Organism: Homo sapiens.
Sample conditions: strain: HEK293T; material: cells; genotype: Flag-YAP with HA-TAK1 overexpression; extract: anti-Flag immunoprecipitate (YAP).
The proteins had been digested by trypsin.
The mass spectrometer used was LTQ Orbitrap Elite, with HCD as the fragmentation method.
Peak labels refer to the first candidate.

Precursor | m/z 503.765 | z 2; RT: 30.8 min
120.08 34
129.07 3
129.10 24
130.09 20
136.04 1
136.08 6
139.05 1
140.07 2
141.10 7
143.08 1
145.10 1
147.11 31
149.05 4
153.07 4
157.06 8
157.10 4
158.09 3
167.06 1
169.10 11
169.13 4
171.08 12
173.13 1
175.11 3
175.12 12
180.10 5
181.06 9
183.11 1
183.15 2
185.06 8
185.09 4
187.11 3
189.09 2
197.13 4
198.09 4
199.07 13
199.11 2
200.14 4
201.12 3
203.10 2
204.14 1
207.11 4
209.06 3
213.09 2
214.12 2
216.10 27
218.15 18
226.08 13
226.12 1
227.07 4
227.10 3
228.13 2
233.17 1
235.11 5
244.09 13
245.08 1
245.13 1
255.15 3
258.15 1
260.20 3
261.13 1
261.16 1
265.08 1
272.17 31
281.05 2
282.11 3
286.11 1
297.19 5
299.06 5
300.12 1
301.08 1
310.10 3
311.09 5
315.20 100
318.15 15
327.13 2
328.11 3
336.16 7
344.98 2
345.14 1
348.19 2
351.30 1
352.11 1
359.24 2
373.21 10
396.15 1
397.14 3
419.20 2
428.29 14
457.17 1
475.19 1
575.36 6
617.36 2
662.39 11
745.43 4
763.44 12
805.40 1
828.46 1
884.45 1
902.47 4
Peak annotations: 147.11 y1 +K; 218.15 y2 +A; 315.20 y3 +P; 428.29 y4 +L; 575.36 y5 +F; 662.39 y6 +S; 763.44 y7 +T; 244.09 b2 +NE; 345.14 b3 +T; 129.10 y1-H2O; 130.09 y1-NH3; 200.14 y2-H2O; 201.12 y2-NH3; 297.19 y3-H2O; 745.43 y7-H2O; 226.08 b2-H2O; 227.07 b2-NH3; 327.13 b3-H2O; 328.11 b3-NH3; 216.10 a2; 141.10 int. PA-CO; 169.10 int. PA; 171.08 int. TS-H2O; 189.09 int. TS; 207.11 int. SF-CO; 233.17 int. FL-CO; 235.11 int. SF; 261.16 int. FL; 318.15 int. TSF-H2O; 336.16 int. TSF; 348.19 int. SFL; 120.08 imm(F)
Suggested sequence: NETSFLPAK - very strong
Molecular formula: C45H71N11O15
Calculated monoisotopic mass: 1005.5131 Da
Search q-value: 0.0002
Neutral mass: 1005.515 Da
Stretches of unproven order: N1-E2